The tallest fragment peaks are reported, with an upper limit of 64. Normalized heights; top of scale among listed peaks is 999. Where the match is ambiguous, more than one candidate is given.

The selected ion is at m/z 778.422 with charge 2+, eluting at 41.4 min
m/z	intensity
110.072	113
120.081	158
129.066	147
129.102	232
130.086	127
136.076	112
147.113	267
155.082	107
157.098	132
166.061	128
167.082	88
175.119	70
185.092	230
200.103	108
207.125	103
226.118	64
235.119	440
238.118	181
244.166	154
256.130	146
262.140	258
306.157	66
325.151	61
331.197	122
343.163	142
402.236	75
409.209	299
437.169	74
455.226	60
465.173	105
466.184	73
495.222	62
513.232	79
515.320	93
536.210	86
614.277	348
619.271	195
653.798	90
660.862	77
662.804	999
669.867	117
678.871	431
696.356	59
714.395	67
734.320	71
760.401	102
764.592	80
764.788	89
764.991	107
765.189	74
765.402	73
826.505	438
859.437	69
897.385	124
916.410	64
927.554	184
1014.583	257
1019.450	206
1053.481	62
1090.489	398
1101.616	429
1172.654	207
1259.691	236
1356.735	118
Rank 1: GAAPSASSTPTIIASPK
Estimated probability: 99%
Next best: nothing close
Mods: none
Formula: C67H114N18O24
Matched intensity: 41%
Bonds covered: 13 of 16
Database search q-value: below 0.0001
Species: Homo sapiens
Neutral mass: 1554.829 Da
Residues the ladder does not order: G1-A2, P10-I12
Explained peaks: b2 (129.066); y1-H2O (129.102); y1-NH3 (130.086); y1 (147.113); b3 (200.103); int APS-H2O (238.118); y2 (244.166); int APS (256.130); y3 (331.197); int PSAS (343.163); y4 (402.236); b6 (455.226); y5 (515.320); y14-H2O 2+ (669.867); y14 2+ (678.871); y15 2+ (714.395); y8 (826.505); y9 (927.554); y10 (1014.583); y11 (1101.616); y12 (1172.654); y13 (1259.691); y14 (1356.735)
Further peaks fit a co-eluting peptide: DDPHAC(+57.02)YSTVFDK (2+, m/z 777.83): y2 (262.140); y3 (409.209); b4 (465.173); b5 (536.210); y6 (696.356); y8 (1019.450); y9 (1090.489)

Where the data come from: Species listed for the study: Homo sapiens and Mus musculus. Experimental condition: strain: hiPSC-derived induced neurons; material: induced neurons; time: 3 weeks; extract: postsynaptic density fraction. Peptides were generated by digestion with trypsin. Fragmentation by HCD; spectra measured on Q Exactive.